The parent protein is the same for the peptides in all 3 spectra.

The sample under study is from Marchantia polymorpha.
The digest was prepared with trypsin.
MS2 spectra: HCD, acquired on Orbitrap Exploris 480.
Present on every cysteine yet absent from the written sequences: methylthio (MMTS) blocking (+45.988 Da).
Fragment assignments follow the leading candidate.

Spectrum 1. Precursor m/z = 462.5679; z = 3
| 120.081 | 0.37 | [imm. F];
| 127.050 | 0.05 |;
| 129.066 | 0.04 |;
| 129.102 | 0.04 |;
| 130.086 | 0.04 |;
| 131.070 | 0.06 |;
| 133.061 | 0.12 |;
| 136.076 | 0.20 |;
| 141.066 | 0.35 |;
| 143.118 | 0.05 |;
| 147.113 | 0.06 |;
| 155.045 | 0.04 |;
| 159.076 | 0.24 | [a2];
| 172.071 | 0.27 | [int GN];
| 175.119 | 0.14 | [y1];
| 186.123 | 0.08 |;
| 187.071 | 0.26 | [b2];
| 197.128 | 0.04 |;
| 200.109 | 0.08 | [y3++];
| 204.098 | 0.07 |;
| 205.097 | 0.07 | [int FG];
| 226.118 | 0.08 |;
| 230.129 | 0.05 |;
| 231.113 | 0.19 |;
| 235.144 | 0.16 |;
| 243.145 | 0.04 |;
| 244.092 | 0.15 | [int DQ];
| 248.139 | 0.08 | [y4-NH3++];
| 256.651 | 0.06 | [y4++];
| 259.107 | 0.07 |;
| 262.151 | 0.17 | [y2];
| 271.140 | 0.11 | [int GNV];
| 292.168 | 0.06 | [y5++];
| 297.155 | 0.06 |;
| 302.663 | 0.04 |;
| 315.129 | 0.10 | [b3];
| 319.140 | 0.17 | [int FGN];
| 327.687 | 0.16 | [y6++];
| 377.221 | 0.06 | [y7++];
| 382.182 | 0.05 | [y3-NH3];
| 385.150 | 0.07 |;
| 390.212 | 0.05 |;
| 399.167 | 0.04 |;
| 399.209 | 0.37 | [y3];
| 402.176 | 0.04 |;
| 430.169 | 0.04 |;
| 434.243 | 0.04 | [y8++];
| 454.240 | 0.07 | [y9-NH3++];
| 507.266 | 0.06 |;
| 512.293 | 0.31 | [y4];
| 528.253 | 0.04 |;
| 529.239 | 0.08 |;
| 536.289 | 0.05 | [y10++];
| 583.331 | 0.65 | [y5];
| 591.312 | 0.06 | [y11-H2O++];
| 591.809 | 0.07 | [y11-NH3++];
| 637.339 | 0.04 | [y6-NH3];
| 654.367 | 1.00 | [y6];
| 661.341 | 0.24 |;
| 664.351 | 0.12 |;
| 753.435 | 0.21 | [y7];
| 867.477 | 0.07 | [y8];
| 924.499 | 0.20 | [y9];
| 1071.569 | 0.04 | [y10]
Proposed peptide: ADQFGNVAALHSR - almost certain, 99%

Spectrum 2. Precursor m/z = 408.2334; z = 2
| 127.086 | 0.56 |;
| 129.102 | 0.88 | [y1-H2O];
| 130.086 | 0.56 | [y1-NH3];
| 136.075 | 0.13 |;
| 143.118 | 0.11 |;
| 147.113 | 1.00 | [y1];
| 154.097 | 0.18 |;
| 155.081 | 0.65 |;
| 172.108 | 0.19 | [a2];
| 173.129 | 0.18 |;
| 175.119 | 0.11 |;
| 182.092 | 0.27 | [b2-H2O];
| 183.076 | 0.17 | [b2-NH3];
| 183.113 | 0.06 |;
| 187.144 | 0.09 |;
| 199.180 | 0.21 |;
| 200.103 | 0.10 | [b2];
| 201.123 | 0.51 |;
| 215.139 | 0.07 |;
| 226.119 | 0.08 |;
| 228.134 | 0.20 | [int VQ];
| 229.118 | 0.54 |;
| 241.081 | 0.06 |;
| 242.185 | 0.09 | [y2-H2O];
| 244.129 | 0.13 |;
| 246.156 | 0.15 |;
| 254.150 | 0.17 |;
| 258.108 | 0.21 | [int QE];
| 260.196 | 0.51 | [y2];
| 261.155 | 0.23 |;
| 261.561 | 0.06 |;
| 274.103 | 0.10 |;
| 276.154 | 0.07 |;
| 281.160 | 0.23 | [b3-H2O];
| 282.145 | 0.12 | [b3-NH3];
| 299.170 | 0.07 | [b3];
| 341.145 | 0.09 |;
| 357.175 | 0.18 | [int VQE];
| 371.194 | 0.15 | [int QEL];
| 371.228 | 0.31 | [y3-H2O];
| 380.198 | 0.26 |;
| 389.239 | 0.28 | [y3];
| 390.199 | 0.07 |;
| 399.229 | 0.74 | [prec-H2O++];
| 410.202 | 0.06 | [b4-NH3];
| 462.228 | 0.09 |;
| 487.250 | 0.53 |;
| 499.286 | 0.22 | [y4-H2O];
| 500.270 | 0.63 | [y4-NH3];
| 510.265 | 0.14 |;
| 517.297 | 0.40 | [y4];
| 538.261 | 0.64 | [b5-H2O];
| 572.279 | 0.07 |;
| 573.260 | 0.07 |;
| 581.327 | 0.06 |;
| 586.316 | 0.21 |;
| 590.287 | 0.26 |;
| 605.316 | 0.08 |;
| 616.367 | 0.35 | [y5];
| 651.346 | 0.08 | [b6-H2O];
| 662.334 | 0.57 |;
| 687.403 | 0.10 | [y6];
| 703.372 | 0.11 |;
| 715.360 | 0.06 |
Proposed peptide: QAVQELK - almost certain, 99%

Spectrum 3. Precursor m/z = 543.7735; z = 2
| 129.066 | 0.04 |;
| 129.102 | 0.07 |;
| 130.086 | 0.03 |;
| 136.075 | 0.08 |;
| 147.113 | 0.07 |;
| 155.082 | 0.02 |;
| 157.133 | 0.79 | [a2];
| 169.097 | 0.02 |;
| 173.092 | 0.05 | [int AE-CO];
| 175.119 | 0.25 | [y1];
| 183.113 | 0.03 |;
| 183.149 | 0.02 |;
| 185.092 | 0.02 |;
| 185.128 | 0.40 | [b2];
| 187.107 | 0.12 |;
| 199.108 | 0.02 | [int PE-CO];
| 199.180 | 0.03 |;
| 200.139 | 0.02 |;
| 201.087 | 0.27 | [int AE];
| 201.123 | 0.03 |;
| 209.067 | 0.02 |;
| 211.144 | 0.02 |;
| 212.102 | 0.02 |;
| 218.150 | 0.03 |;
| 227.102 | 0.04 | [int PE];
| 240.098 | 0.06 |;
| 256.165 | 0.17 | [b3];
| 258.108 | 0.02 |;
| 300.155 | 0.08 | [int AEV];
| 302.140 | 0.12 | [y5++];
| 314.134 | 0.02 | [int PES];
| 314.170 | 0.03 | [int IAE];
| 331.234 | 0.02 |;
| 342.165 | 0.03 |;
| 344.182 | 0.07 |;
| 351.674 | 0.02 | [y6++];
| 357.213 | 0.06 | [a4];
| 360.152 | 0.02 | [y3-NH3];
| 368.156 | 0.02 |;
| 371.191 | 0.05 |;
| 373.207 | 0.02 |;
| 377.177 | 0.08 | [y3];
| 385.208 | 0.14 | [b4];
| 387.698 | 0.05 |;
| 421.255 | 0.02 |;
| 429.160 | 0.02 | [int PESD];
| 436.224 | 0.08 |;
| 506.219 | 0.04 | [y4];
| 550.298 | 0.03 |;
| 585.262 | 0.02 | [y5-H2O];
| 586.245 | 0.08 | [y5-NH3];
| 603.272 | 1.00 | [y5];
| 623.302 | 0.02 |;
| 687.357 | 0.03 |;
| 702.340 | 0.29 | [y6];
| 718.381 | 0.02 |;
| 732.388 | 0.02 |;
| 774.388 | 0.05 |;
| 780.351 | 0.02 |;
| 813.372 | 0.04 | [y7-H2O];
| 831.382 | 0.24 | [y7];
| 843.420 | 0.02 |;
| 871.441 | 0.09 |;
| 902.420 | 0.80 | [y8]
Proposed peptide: AIAEVPESDR - almost certain, 99%

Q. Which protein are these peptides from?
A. Uncharacterized protein (AXG93_399s1250, A0A176WL04).